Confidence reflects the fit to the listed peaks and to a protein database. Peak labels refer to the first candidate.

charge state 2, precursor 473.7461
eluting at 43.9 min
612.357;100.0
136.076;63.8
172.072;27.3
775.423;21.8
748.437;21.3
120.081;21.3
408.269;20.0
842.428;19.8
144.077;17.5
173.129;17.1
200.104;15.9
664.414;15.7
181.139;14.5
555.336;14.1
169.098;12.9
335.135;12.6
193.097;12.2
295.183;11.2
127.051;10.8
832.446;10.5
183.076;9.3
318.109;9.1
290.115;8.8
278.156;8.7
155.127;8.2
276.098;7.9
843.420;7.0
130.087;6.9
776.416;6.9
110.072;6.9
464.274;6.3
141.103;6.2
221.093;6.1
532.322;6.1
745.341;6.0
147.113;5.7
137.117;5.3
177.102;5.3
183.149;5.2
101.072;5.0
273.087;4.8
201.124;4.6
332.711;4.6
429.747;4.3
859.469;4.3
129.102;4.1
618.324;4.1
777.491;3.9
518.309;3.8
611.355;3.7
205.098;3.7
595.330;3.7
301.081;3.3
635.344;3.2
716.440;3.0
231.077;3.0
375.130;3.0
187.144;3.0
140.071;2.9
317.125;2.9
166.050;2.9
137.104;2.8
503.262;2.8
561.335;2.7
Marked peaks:
  120.081 immonium F
  136.076 immonium Y
  144.077 a2
  172.072 b2
  177.102 internal GF-CO
  181.139 y1
  193.097 internal GY-CO
  205.098 internal GF
  221.093 internal GY
  278.156 y2-NH3
  295.183 y2
  317.125 b3-H2O
  318.109 b3-NH3
  335.135 b3
  375.130 b4-NH3
  408.269 y3
  555.336 y4
  595.330 y5-NH3
  612.357 y5
  775.423 y6
  832.446 y7
ID: NGYGFINR(+6)
Estimated probability: 0.99
Modifications: a heavy SILAC label on R8
Chemical formula: C36[13C]6H61N13O12
Calculated mass: 945.4764 Da
Precursor mass error: +1.3 ppm
Intensity explained: 57%
Bond coverage: 7 of 7
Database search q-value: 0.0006
Neutral mass: 945.478 Da
Order taken from the database: none

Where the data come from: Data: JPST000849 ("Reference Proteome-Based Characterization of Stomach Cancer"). Material from Homo sapiens was analysed. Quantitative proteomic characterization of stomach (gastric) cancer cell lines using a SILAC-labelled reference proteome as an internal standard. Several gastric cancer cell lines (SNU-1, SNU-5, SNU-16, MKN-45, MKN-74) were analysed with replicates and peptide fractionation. Experimental condition: strain: MKN-74; material: cells; health: stomach cancer; fraction: fraction 7. Enzyme used for proteolysis: trypsin. The instrument in this experiment was Q Exactive; ions were fragmented by HCD.